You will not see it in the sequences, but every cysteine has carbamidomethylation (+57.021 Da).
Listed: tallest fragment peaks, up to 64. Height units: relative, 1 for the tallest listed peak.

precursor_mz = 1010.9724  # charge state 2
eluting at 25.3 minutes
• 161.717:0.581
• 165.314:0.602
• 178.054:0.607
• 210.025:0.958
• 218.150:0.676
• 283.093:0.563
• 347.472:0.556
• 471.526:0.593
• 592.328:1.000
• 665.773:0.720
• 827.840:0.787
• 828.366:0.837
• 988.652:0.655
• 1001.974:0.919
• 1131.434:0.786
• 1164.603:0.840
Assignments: 218.150 (y(2)) | 592.328 (y(6)) | 1164.603 (y(11)) | 1131.434 (b(10)) | 665.773 (b(12)^2) | 1001.974 (parent-H2O^2)
Candidate: ATSSMTYDHHAQVSSSIAK
How sure: 90%
Lower-ranked matches: nothing close
Modifications: none
Formula: C84H133N25O31S
Intensity explained: 42%
Cleavages seen: 5 of 18
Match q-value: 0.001
Precursor neutral mass: 2019.930 Da
Order not shown by the fragments: A1-D8, A11-Q12, S14-I17, A18-K19

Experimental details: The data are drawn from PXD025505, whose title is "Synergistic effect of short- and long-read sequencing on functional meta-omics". The study compares short-read, long-read and hybrid metagenomic assemblies for gene and protein prediction. For one human fecal sample from a healthy volunteer, metatranscriptomic and metaproteomic data were used to check the metagenome-based protein predictions. The single metaproteomic run is searched against the predicted protein databases. Sample details: organism: human gut metagenome; material: feces; clinical group: healthy; extract: protein fraction from sequential DNA/RNA/protein extraction, in-gel tryptic digest. Protease: trypsin. Instrument of acquisition: Q Exactive HF.